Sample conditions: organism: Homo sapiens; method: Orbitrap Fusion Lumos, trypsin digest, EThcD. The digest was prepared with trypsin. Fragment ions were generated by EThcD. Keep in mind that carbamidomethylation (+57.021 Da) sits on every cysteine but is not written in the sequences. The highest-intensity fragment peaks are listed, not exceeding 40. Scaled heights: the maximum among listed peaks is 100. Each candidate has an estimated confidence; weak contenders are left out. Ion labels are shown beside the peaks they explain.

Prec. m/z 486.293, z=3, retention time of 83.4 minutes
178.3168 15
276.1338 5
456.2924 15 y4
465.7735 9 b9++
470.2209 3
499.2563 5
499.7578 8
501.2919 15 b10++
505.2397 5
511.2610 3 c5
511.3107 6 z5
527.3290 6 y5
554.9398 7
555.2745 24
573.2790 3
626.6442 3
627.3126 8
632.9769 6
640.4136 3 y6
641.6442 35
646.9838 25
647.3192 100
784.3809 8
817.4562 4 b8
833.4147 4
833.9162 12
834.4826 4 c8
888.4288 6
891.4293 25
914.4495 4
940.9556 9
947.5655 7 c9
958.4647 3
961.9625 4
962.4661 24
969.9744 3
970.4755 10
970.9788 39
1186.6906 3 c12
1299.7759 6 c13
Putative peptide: TAHPSLPLLAPALR, fairly confident
PTMs: none; Molecular formula: C67H113N19O17; Calculated mass: 1455.8562 Da; Matched intensity: 17%; Bonds covered: 6 of 13; Neutral mass: 1455.857 Da; Stretches of unproven order: T1-S5, L6-L8, P11-A12